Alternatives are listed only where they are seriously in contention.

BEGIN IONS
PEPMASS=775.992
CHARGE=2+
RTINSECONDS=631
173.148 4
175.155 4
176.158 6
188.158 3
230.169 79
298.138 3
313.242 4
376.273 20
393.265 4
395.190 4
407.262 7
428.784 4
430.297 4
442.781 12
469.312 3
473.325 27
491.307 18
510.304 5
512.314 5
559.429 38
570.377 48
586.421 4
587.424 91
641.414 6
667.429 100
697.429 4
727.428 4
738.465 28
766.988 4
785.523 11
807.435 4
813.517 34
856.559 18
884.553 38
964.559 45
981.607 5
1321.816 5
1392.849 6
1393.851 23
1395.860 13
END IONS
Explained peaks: 667.429: y4, 587.424: b1, 230.169: whole tag, 570.377: y3, 964.559: y7, 559.429: a1, 884.553: b4, 813.517: b3, 738.465: y5, 473.325: y2, 376.273: y1, 856.559: a4, 491.307: b5^2, 442.781: b4^2, 785.523: a3, 981.607: b5, 395.190: int. PEAP, 766.988: parent-H2O^2, 298.138: int. PEA
Putative peptide: [TMT6plex]-K[TMT6plex]PEAPPPK[TMT6plex] (99%)
Calculated mass: 1549.9800 Da | Explained intensity: 83% | Bonds covered: 6 of 7 | Order not fixed by the main ion series: P2-E3

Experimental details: Protease for the digest: trypsin. Precursors were fragmented using HCD.